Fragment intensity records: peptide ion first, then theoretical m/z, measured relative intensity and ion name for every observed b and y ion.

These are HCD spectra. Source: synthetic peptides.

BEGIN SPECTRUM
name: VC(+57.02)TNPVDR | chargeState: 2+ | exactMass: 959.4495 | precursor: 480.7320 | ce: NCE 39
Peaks
mz:701.358 int:100 = y6
mz:486.267 int:95 = y4
mz:175.119 int:68 = y1
mz:861.388 int:38 = y7
mz:600.310 int:37 = y5
mz:260.106 int:23 = b2
mz:243.637 int:11 = y4^2
mz:290.146 int:10 = y2
mz:389.214 int:7 = y3
mz:361.154 int:1 = b3
END SPECTRUM

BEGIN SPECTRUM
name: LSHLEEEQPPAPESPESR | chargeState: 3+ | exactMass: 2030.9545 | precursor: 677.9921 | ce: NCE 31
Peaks
mz:533.762 int:100 = y10^2
mz:801.374 int:83 = y7
mz:401.190 int:41 = y7^2
mz:966.453 int:39 = b8
mz:969.464 int:35 = y9
mz:575.278 int:19 = y5
mz:532.256 int:18 = b9^2
mz:872.411 int:17 = y8
mz:838.394 int:17 = b7
mz:262.151 int:12 = y2
mz:709.352 int:12 = b6
mz:483.730 int:11 = b8^2
mz:485.235 int:10 = y9^2
mz:1066.516 int:10 = y10
mz:338.182 int:10 = b3
mz:175.119 int:9 = y1
mz:704.321 int:9 = y6
mz:488.246 int:8 = y4
mz:580.309 int:8 = b5
mz:451.266 int:8 = b4
mz:1063.505 int:7 = b9
mz:419.701 int:4 = b7^2
mz:1231.595 int:3 = b11
mz:201.123 int:3 = b2
mz:791.355 int:3 = y14^2
mz:821.391 int:3 = b15^2
mz:580.783 int:3 = b10^2
mz:616.301 int:2 = b11^2
mz:288.143 int:2 = y5^2
END SPECTRUM

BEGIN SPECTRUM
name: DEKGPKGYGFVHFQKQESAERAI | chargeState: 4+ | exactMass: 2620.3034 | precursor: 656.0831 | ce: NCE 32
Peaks
mz:656.331 int:100 = y17^3
mz:646.352 int:28 = y6
mz:722.371 int:17 = y12^2
mz:775.394 int:17 = y7
mz:653.841 int:14 = y11^2
mz:750.387 int:13 = y20^3
mz:481.916 int:12 = y12^3
mz:559.320 int:12 = y5
mz:658.325 int:7 = b12^2
mz:488.283 int:7 = y4
mz:903.453 int:7 = y8
mz:659.327 int:6 = b17^3
mz:616.313 int:6 = b16^3
mz:516.278 int:6 = y9^2
mz:245.077 int:6 = b2
mz:859.936 int:5 = b15^2
mz:795.889 int:5 = b14^2
mz:793.085 int:5 = y21^3
mz:983.992 int:5 = y17^2
mz:430.193 int:4 = b4
mz:359.240 int:4 = y3
mz:771.905 int:4 = y13^2
mz:873.950 int:3 = y15^2
mz:655.341 int:3 = b6
mz:1178.584 int:3 = b11
mz:731.859 int:3 = b13^2
mz:580.307 int:3 = y10^2
mz:1031.548 int:3 = y9
mz:514.939 int:3 = y13^3
mz:1079.516 int:3 = b10
mz:731.380 int:2 = y19^3
mz:573.626 int:2 = b15^3
mz:132.102 int:2 = y1
mz:589.796 int:2 = b11^2
mz:637.323 int:2 = y16^3
mz:1159.607 int:2 = y10
mz:373.172 int:2 = b3
mz:688.338 int:2 = b18^3
mz:699.029 int:2 = y18^3
mz:540.261 int:2 = b10^2
mz:875.426 int:1 = b8
mz:712.362 int:1 = b7
mz:452.230 int:1 = y8^2
mz:955.481 int:1 = y16^2
mz:1048.040 int:1 = y18^2
mz:932.447 int:1 = b9
mz:530.928 int:1 = b14^3
mz:563.962 int:1 = y14^3
mz:323.680 int:1 = y6^2
mz:582.969 int:1 = y15^3
mz:845.439 int:1 = y14^2
mz:438.217 int:1 = b8^2
mz:203.139 int:1 = y2
mz:439.219 int:1 = b12^3
mz:356.685 int:1 = b7^2
mz:466.727 int:1 = b9^2
mz:923.965 int:1 = b16^2
mz:280.164 int:1 = y5^2
mz:387.207 int:1 = y10^3
mz:988.487 int:1 = b17^2
mz:328.174 int:1 = b6^2
mz:388.201 int:1 = y7^2
END SPECTRUM